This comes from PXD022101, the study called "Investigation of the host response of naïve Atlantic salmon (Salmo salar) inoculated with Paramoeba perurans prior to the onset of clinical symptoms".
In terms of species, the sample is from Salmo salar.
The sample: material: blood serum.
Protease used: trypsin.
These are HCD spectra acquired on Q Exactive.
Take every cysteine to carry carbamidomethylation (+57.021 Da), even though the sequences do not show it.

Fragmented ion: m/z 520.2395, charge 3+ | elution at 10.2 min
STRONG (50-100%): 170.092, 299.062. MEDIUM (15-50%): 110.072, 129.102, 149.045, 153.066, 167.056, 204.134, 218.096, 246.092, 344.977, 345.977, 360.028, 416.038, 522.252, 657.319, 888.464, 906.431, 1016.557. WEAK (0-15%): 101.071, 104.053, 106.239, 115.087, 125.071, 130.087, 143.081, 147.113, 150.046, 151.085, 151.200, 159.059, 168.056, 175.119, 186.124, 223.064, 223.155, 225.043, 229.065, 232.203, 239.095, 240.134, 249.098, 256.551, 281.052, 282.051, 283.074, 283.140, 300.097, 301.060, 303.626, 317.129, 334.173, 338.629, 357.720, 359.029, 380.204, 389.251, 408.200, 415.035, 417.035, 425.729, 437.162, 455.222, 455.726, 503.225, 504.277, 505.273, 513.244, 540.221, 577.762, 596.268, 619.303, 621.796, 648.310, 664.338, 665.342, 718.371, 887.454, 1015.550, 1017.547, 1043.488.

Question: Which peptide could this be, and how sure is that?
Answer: NMAAQHGMVDDGKGK
Confidence: firm, 99%

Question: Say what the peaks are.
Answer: 101.071 Q immonium, 104.053 M immonium, 110.072 H immonium, 129.102 y1-H2O, 130.087 y1-NH3, 147.113 y1, 186.124 y2-H2O, 204.134 y2, 218.096 a2, 229.065 b2-NH3, 246.092 b2, 300.097 b3-NH3, 317.129 b3, 389.251 y4, 408.200 int. AAQH, 504.277 y5, 513.244 y10-H2O^2, 522.252 y10^2, 577.762 y11-NH3^2, 619.303 y6, 621.796 y12^2, 648.310 y13-H2O^2, 657.319 y13^2, 718.371 y7, 906.431 y9, 1043.488 y10

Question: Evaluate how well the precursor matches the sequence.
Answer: With a calculated m/z of 520.2415, the error comes to -3.9 ppm.

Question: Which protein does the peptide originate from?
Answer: Macrophage-capping protein (LOC106568976, A0A1S3LWQ4), residues 376 to 390; the same sequence is also encoded elsewhere (other genes: 1).